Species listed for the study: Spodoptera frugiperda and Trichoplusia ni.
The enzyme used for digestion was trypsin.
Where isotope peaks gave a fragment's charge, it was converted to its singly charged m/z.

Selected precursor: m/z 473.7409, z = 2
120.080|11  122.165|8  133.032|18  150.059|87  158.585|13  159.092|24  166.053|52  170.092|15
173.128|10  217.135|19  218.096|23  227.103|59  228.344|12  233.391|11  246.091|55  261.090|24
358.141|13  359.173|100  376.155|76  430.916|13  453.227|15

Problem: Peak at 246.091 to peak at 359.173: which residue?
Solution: The spacing comes out at 113.082. That corresponds to leucine or isoleucine (L/I), residue mass 113.084.

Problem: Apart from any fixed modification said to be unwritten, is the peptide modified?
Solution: No, none.

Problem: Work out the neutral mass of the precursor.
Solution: With 1.00728 as the proton mass, (m/z − 1.00728) × 2 = 945.467 Da.

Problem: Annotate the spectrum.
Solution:
ion	m/z
y1	150.059
y3	376.155
b2	246.091
b3	359.173
y2-H2O	261.090
y3-H2O	358.141
a2	218.096
int. PE	227.103

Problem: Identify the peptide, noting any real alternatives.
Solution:
1. NMIIVPEM (fairly confident)

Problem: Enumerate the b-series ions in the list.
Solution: b2 and b3.

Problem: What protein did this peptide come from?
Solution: 40S ribosomal protein S15 (LOC118274406, Q962R4, Spodoptera frugiperda), residues 84 to 91.

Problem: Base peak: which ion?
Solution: For m/z 359.173, the assignment is b3: the first 3 residues (NMI), charge 1+.